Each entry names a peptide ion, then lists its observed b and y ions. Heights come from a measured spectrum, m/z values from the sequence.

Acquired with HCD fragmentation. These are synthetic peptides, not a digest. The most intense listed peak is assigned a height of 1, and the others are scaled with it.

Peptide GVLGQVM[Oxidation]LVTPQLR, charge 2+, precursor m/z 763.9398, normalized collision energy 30
(157.097; 0.09) = b2;
(175.119; 0.12) = y1;
(270.181; 0.14) = b3;
(288.203; 0.05) = y2;
(327.203; 0.09) = b4;
(416.262; 0.02) = y3;
(455.261; 0.13) = b5;
(487.279; 0.05) = y8++;
(513.314; 0.88) = y4;
(536.813; 0.07) = y9++;
(554.330; 0.11) = b6;
(600.842; 0.02) = y10++;
(614.362; 1.00) = y5;
(685.895; 0.10) = y12++;
(701.365; 0.07) = b7;
(713.430; 0.61) = y6;
(814.449; 0.08) = b8;
(826.515; 0.54) = y7;
(913.518; 0.04) = b9;
(973.550; 0.72) = y8;
(1014.565; 0.04) = b10;
(1072.618; 0.40) = y9;
(1200.677; 0.07) = y10;
(1257.698; 0.19) = y11;
(1370.782; 0.03) = y12

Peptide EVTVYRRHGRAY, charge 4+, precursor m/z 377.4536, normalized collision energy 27
(305.839; 0.02) = y7+++;
(360.193; 0.08) = y8+++;
(366.865; 0.01) = b9+++;
(393.216; 0.20) = y9+++;
(426.899; 1.00) = y10+++;
(459.921; 0.08) = y11+++

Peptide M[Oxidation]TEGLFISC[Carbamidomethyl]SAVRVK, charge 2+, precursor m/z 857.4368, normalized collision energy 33
(147.113; 0.10) = y1;
(249.090; 0.33) = b2;
(378.133; 0.10) = b3;
(402.282; 0.07) = y3;
(435.154; 0.12) = b4;
(548.238; 0.13) = b5;
(659.420; 0.13) = y6;
(668.874; 0.07) = y12++;
(819.451; 0.20) = y7;
(906.483; 0.98) = y8;
(1019.567; 0.63) = y9;
(1166.635; 1.00) = y10;
(1279.719; 0.13) = y11;
(1336.741; 0.57) = y12;
(1465.783; 0.19) = y13

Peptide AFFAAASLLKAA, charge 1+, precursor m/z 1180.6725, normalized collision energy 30
(219.113; 0.21) = b2;
(289.187; 0.45) = y3;
(366.181; 0.61) = b3;
(402.271; 0.09) = y4;
(437.218; 0.78) = b4;
(508.255; 0.99) = b5;
(579.293; 0.87) = b6;
(602.387; 0.16) = y6;
(666.325; 0.62) = b7;
(673.424; 0.11) = y7;
(779.409; 0.27) = b8;
(892.493; 0.31) = b9;
(1020.588; 0.11) = b10;
(1091.625; 1.00) = b11;
(1109.635; 0.13) = y11

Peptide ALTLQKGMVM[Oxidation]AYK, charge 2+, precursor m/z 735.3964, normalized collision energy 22
(147.113; 0.15) = y1;
(286.176; 0.23) = b3;
(310.176; 0.16) = y2;
(399.260; 0.11) = b4;
(527.319; 0.20) = b5;
(528.249; 0.17) = y4;
(580.812; 0.18) = b11++;
(592.812; 0.29) = y10++;
(643.336; 0.67) = y11++;
(655.414; 0.31) = b6;
(815.379; 1.00) = y7;
(843.476; 0.14) = b8;
(942.544; 0.11) = b9;
(943.474; 0.46) = y8;
(1071.533; 0.31) = y9;
(1089.579; 0.13) = b10;
(1160.617; 0.21) = b11;
(1323.680; 0.12) = b12

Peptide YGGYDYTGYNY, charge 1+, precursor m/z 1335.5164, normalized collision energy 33
(182.081; 0.04) = y1;
(221.092; 0.53) = b2;
(278.114; 1.00) = b3;
(296.124; 0.38) = y2;
(441.177; 0.22) = b4;
(459.187; 0.05) = y3;
(556.204; 0.95) = b5;
(617.257; 0.10) = y5;
(719.267; 0.08) = b6;
(780.320; 0.06) = y6;
(820.315; 0.09) = b7;
(877.336; 0.18) = b8;
(1040.400; 0.05) = b9

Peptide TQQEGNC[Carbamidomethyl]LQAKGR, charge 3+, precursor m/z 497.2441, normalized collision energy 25
(230.114; 0.35) = b2;
(232.140; 0.03) = y2;
(358.172; 0.04) = b3;
(360.235; 0.02) = y3;
(416.727; 0.03) = y7++;
(431.272; 0.04) = y4;
(473.748; 0.03) = y8++;
(487.215; 0.02) = b4;
(502.259; 0.24) = y9++;
(559.331; 0.04) = y5;
(566.780; 0.33) = y10++;
(630.809; 1.00) = y11++;
(672.415; 0.02) = y6;
(694.839; 0.02) = y12++;
(1003.510; 0.02) = y9

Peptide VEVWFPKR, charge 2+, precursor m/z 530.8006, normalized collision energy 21
(175.119; 0.09) = y1;
(229.118; 0.72) = b2;
(328.187; 0.34) = b3;
(367.211; 0.09) = y5++;
(400.267; 0.31) = y3;
(416.745; 1.00) = y6++;
(481.266; 0.28) = y7++;
(514.266; 0.16) = b4;
(547.335; 0.47) = y4;
(661.334; 0.06) = b5;
(733.414; 0.69) = y5;
(832.483; 0.44) = y6;
(961.525; 0.06) = y7

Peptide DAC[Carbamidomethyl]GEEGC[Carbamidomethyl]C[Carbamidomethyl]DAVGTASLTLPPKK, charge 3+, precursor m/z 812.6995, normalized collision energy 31
(147.113; 0.04) = y1;
(187.071; 0.12) = b2;
(347.102; 0.36) = b3;
(372.261; 0.03) = y3;
(404.123; 0.07) = b4;
(469.313; 1.00) = y4;
(533.166; 0.07) = b5;
(556.837; 0.03) = y11++;
(582.397; 0.08) = y5;
(662.209; 0.04) = b6;
(683.445; 0.13) = y6;
(779.419; 0.03) = y15++;
(796.529; 0.05) = y7;
(879.261; 0.05) = b8;
(883.561; 0.14) = y8;
(887.945; 0.12) = y17++;
(952.466; 0.05) = y18++;
(954.598; 0.16) = y9;
(1039.291; 0.05) = b9;
(1045.498; 0.14) = y20++;
(1055.646; 0.05) = y10;
(1112.667; 0.57) = y11;
(1154.318; 0.03) = b10;
(1211.736; 0.13) = y12;
(1225.355; 0.05) = b11;
(1282.773; 0.08) = y13;
(1397.800; 0.03) = y14

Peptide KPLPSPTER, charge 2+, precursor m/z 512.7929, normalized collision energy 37
(175.119; 0.11) = y1;
(226.155; 0.10) = b2;
(251.635; 0.02) = y4++;
(339.239; 0.14) = b3;
(343.677; 0.12) = y6++;
(400.219; 0.02) = y7++;
(502.262; 0.11) = y4;
(589.294; 0.08) = y5;
(686.347; 1.00) = y6;
(799.431; 0.22) = y7;
(896.484; 0.45) = y8

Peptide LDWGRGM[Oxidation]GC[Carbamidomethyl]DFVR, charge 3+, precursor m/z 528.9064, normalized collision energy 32
(175.119; 0.10) = y1;
(229.118; 0.18) = b2;
(274.187; 0.02) = y2;
(421.256; 0.18) = y3;
(536.283; 0.05) = y4;
(557.250; 0.02) = y9++;
(585.761; 0.35) = y10++;
(678.800; 1.00) = y11++;
(696.313; 0.03) = y5;
(736.314; 0.68) = y12++;
(753.335; 0.05) = y6;
(957.392; 0.02) = y8

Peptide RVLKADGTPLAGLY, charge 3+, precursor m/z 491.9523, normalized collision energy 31
(182.081; 1.00) = y1;
(256.177; 0.02) = b2;
(295.165; 0.08) = y2;
(342.214; 0.01) = b6++;
(369.261; 0.08) = b3;
(421.248; 0.08) = b8++;
(469.775; 0.06) = b9++;
(526.317; 0.20) = b10++;
(561.835; 0.05) = b11++;
(590.346; 0.35) = b12++;
(646.888; 0.06) = b13++;
(683.420; 0.02) = b6;
(740.441; 0.03) = b7;
(841.489; 0.04) = b8;
(1179.684; 0.04) = b12